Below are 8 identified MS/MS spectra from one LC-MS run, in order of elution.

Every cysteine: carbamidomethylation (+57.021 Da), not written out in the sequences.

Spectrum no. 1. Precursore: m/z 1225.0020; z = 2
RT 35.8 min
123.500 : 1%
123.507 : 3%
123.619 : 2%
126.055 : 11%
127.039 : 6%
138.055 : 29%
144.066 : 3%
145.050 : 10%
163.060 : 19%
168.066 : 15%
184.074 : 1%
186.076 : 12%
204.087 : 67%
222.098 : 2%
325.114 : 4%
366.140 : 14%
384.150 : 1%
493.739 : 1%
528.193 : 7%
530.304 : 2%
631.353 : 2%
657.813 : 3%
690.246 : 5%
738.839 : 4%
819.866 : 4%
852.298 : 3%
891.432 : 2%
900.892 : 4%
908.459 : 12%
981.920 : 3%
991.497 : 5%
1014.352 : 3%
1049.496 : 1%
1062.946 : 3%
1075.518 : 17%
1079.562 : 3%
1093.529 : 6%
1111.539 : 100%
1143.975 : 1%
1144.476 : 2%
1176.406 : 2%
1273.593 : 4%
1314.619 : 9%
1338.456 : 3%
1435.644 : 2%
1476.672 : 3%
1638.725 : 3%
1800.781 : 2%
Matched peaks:
y5+	530.30
y6+	631.35
ox HexNAc fragment	138.06
ox HexNAc fragment	144.07
ox HexNAc-2H2O	168.07
ox HexNAc-H2O	186.08
ox HexNAc	204.09
ox HexHexNAc	366.14
ox Hex2HexNAc	528.19
Y2++	657.81
Y3++	738.84
Y4++	819.87
Y5++	900.89
Y0+	908.46
Y1+	1111.54
Y2+	1314.62
Y3+	1476.67
Y4+	1638.73
Y5+	1800.78
Ranked matches: {"N[Glycan:HexNAc2Hex7]YTGIQGR": "90%"}
Calculated mass: 2447.9797 Da
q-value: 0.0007

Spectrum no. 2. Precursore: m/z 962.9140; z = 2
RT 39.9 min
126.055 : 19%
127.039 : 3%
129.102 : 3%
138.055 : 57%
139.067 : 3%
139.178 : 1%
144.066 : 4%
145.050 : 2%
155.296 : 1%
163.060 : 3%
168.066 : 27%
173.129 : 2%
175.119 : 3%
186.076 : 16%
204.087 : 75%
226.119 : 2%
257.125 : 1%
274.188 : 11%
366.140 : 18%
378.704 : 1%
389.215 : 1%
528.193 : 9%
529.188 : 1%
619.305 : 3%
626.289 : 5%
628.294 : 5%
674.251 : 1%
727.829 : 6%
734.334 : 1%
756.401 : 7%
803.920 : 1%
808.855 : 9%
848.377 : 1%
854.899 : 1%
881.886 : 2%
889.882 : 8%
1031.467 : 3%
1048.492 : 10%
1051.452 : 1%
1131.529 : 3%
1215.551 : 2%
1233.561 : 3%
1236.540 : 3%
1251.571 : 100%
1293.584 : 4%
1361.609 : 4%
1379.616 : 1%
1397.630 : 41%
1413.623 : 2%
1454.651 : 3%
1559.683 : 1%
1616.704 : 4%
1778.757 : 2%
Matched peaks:
y1+	175.12
y2+	274.19
y3+	389.22
y5+	619.31
y6+	734.33
y7+	848.38
a2+	173.13
ox HexNAc fragment	138.06
ox HexNAc fragment	144.07
ox HexNAc-2H2O	168.07
ox HexNAc-H2O	186.08
ox HexNAc	204.09
ox HexHexNAc	366.14
ox Hex2HexNAc	528.19
Y1++	626.29
Y2++	727.83
Y3++	808.86
Y4++	889.88
Y0+	1048.49
Y1+	1251.57
Y1+Fuc+	1397.63
Y2+	1454.65
Y3+	1616.70
Y4+	1778.76
Ranked matches: {"SLN[Glycan:HexNAc2Hex2Fuc1]DTEDVR": "90%"}
Calculated mass: 1923.8056 Da
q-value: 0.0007

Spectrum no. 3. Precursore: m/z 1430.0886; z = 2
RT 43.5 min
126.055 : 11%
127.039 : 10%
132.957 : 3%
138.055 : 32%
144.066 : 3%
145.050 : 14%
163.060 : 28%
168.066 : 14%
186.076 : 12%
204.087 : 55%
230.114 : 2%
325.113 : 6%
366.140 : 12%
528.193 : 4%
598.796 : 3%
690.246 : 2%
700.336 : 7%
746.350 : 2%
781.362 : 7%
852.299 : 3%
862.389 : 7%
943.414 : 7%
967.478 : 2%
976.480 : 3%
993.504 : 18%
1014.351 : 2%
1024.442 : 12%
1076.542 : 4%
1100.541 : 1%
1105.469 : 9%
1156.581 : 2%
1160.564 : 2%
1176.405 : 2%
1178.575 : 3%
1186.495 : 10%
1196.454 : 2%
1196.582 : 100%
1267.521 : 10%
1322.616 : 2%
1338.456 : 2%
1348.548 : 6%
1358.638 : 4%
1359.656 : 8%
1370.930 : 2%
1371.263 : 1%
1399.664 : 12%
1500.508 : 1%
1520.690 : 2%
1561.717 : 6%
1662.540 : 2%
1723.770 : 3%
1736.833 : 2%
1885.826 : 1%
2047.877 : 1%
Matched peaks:
b2+	230.11
b7+	746.35
ox HexNAc fragment	138.06
ox HexNAc fragment	144.07
ox HexNAc-2H2O	168.07
ox HexNAc-H2O	186.08
ox HexNAc	204.09
ox HexHexNAc	366.14
ox Hex2HexNAc	528.19
Y1++	598.80
Y2++	700.34
Y3++	781.36
Y4++	862.39
Y5++	943.41
Y0+	993.50
Y1+	1196.58
Y2+	1399.66
Y3+	1561.72
Y4+	1723.77
Y5+	1885.83
Ranked matches: {"TQSALNMTK carrying about 1865 Da of N-glycan of unsettled composition, taking the precursor as the M+1 isotope peak": "90%"}

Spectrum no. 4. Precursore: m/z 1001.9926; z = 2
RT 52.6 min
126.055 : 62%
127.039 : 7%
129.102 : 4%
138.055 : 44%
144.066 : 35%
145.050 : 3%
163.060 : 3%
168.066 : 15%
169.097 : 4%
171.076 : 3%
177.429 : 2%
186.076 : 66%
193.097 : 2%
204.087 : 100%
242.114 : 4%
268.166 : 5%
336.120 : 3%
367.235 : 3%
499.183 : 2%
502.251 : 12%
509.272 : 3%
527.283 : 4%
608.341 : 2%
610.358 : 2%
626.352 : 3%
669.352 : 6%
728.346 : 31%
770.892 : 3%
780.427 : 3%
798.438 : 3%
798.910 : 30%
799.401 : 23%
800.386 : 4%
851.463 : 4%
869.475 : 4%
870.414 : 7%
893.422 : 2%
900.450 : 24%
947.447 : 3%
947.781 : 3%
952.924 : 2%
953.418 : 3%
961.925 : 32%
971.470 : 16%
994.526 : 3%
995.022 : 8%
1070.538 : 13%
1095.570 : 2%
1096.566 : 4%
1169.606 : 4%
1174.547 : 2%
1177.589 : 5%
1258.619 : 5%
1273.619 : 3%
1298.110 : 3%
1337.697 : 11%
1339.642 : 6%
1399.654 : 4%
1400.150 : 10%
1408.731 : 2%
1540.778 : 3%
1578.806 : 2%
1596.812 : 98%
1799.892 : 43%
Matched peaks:
y4+	502.25
y6+	728.35
y8+	870.41
y9+	971.47
y10+	1070.54
y11+	1169.61
y13+	1337.70
y13++	669.35
y14+	1408.73
b6+	527.28
b7+	626.35
b9+	798.44
b10+	869.48
b12+	1095.57
y1-H2O+	129.10
b2-H2O+	171.08
b3-H2O+	242.11
b6-H2O+	509.27
b7-H2O+	608.34
b9-H2O+	780.43
b10-H2O+	851.46
ox HexNAc fragment	138.06
ox HexNAc fragment	144.07
ox HexNAc-2H2O	168.07
ox HexNAc-H2O	186.08
ox HexNAc	204.09
Y0++	798.91
Y1++	900.45
Y0+	1596.81
Y1+	1799.89
internal AP	169.10
internal PAV	268.17
internal PAVV	367.24
Ranked matches: {"TSAPAVVTAAPEPEEK + O-linked sugar of composition HexNAc2 (+406.159 Da) (site open)": "90%"}

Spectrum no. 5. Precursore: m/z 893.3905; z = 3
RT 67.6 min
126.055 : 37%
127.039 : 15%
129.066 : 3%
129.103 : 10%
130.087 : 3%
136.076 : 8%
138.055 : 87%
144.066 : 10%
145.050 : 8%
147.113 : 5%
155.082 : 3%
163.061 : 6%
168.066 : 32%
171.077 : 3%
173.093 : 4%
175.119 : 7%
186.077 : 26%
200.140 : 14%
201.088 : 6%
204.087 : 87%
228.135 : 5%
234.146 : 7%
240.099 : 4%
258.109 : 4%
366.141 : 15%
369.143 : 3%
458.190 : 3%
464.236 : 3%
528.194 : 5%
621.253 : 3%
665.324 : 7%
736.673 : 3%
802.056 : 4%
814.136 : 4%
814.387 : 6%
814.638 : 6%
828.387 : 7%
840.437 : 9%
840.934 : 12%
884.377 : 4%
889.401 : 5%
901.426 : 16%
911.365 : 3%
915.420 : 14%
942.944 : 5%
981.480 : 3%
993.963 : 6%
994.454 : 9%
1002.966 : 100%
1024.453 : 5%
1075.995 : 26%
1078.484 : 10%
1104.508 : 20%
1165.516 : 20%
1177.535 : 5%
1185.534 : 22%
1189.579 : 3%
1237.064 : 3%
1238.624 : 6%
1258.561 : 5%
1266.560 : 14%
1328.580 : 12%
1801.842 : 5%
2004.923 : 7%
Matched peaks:
y1+	147.11
y2+	234.15
y4+	464.24
b2+	228.14
b7+	911.37
b8+	1024.45
y1-H2O+	129.10
y1-NH3+	130.09
y3-H2O++	173.09
a2+	200.14
ox HexNAc fragment	138.06
ox HexNAc fragment	144.07
ox HexNAc-2H2O	168.07
ox HexNAc-H2O	186.08
ox HexNAc	204.09
ox HexHexNAc	366.14
ox Hex2HexNAc	528.19
Y2+++	736.67
Y0++	901.43
Y1++	1002.97
Y1+Fuc++	1076.00
Y2++	1104.51
Y2+Fuc++	1177.54
Y3++	1185.53
Y4++	1266.56
Y0+	1801.84
Y1+	2004.92
Ranked matches: {"NIEECQHLSN[Glycan:HexNAc2Hex2Fuc1]LTESK": "90%"}
Calculated mass: 2677.1535 Da
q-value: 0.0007

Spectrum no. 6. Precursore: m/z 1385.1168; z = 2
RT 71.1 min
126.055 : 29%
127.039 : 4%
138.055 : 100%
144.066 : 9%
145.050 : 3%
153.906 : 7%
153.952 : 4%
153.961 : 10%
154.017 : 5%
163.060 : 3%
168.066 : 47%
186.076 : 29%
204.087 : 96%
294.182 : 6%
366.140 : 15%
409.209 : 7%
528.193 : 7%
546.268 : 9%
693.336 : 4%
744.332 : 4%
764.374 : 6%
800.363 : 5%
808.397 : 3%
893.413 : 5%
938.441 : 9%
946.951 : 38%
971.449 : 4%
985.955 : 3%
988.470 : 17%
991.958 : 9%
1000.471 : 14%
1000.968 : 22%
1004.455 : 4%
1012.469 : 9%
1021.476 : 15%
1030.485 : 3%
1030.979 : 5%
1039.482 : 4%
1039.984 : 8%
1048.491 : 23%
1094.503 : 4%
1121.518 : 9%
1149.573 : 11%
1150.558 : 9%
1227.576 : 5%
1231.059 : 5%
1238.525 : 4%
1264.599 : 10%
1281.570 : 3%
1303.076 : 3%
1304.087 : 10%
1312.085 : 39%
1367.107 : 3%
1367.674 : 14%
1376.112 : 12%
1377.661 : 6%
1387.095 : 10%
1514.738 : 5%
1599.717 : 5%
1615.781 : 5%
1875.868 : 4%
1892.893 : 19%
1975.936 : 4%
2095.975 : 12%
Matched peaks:
y2+	294.18
y3+	409.21
y4+	546.27
y5+	693.34
y6+	764.37
y7+	893.41
y8+	1021.48
y9+	1149.57
y10+	1264.60
y12+	1514.74
y13+	1615.78
y13++	808.40
b6+	744.33
b13+	1599.72
b13++	800.36
y8-NH3+	1004.46
ox HexNAc fragment	138.06
ox HexNAc fragment	144.07
ox HexNAc-2H2O	168.07
ox HexNAc-H2O	186.08
ox HexNAc	204.09
ox HexHexNAc	366.14
ox Hex2HexNAc	528.19
Y0++	946.95
Y1++	1048.49
Y1+Fuc++	1121.52
Y3++	1231.06
Y4++	1312.09
Y0+	1892.89
Y1+	2095.98
Ranked matches: {"NYTHIDKQEAFHDFK with an N-glycan of about 876 Da, composition not settled": "90%"}

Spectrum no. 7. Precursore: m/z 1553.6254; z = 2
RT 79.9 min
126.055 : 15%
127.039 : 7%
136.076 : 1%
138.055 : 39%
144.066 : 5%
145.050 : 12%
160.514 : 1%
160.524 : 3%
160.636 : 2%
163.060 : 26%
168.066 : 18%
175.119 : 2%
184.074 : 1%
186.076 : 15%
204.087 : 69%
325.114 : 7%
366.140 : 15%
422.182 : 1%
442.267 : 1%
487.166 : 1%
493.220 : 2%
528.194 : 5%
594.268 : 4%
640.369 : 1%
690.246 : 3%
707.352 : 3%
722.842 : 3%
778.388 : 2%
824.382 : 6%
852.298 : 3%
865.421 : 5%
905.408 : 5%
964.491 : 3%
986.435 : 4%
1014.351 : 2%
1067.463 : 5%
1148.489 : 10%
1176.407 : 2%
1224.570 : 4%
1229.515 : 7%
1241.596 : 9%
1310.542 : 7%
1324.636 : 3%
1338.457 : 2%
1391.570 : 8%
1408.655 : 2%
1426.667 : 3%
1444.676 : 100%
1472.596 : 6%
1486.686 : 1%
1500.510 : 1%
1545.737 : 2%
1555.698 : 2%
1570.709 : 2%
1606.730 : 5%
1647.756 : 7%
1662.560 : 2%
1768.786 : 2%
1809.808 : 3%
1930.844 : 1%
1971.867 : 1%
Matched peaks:
y1+	175.12
y3+	422.18
y4+	493.22
y5+	594.27
y6+	707.35
y7+	778.39
y8+	865.42
y9+	964.49
ox HexNAc fragment	138.06
ox HexNAc fragment	144.07
ox HexNAc-2H2O	168.07
ox HexNAc-H2O	186.08
ox HexNAc	204.09
ox HexHexNAc	366.14
ox Hex2HexNAc	528.19
Y1++	722.84
Y2++	824.38
Y3++	905.41
Y4++	986.44
Y0+	1241.60
Y1+	1444.68
Y2+	1647.76
Y3+	1809.81
Y4+	1971.87
imm(Y)	136.08
Ranked matches: {"YN[Glycan:HexNAc2Hex9]VSALTACSR": "90%"}
Calculated mass: 3105.2212 Da
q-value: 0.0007

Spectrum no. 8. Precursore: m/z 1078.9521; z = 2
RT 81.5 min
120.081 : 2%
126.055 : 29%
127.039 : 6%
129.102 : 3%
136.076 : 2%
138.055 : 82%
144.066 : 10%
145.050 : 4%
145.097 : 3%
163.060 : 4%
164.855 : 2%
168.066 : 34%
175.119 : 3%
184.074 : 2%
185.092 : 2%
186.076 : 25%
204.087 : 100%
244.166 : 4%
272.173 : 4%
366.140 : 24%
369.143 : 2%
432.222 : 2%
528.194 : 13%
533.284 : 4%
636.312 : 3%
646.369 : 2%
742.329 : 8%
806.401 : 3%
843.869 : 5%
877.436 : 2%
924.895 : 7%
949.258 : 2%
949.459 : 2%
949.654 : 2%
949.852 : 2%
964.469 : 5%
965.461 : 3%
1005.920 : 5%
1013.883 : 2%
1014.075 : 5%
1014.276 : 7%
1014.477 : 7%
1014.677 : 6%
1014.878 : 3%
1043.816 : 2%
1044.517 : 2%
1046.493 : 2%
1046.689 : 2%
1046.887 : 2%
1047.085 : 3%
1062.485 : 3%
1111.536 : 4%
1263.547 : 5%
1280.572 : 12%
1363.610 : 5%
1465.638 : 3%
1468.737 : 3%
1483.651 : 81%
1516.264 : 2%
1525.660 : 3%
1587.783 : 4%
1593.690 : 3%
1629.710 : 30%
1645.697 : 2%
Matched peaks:
y1+	175.12
y2+	272.17
y5+	533.28
y6+	646.37
y7+	806.40
y8+	877.44
y9+	964.47
b2-H2O+	184.07
ox HexNAc fragment	138.06
ox HexNAc fragment	144.07
ox HexNAc-2H2O	168.07
ox HexNAc-H2O	186.08
ox HexNAc	204.09
ox HexHexNAc	366.14
ox Hex2HexNAc	528.19
Y1++	742.33
Y2++	843.87
Y3++	924.90
Y4++	1005.92
Y0+	1280.57
Y1+	1483.65
Y1+Fuc+	1629.71
imm(F)	120.08
Ranked matches: {"SN[Glycan:HexNAc2Hex2Fuc1]DSACLGGFPR": "90%"}
Calculated mass: 2155.8838 Da
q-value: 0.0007

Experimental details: The sample derives from Bombyx mori. Silkworm proteins, HILIC-enriched and trypsin-digested in solution (or gel bands in-gel digested), run on an Ultimate 3000 nano-HPLC with PepMap precolumn and a Q Exactive HF by LC-MS/MS. Recorded for this sample: extract: HILIC glycopeptide enrichment, trypsin in-solution digest. The proteins had been digested by trypsin. Run on Q Exactive HF, fragmented with HCD.